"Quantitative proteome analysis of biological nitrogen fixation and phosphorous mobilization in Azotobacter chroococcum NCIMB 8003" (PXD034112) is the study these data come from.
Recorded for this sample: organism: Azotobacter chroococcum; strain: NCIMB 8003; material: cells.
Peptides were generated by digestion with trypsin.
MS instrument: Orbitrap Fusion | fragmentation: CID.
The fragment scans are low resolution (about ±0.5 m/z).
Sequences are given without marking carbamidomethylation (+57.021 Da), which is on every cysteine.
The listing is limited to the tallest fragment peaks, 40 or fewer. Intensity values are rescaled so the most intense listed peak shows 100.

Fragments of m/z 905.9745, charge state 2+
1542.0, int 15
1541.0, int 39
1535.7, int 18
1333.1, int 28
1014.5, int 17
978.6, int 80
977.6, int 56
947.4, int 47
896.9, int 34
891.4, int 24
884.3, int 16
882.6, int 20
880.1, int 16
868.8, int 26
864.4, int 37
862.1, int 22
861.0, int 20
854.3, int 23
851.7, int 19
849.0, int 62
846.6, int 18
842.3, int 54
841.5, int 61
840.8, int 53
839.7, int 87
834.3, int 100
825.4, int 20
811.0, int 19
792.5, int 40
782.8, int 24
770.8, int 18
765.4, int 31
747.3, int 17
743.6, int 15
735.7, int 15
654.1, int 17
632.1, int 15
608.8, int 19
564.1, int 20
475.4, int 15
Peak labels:
834.3  y7
947.4  y8
765.4  b7
977.6  b9
1541.0  b14
839.7  b15(2+)
846.6  b8-H2O
896.9  prec-H2O(2+)
1542.0  b14 M+1
Candidate: SRLTVAHVLPEEAHHD
Reliability: 90%
Chemical formula: C78H123N25O25; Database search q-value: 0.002; Neutral mass: 1809.934 Da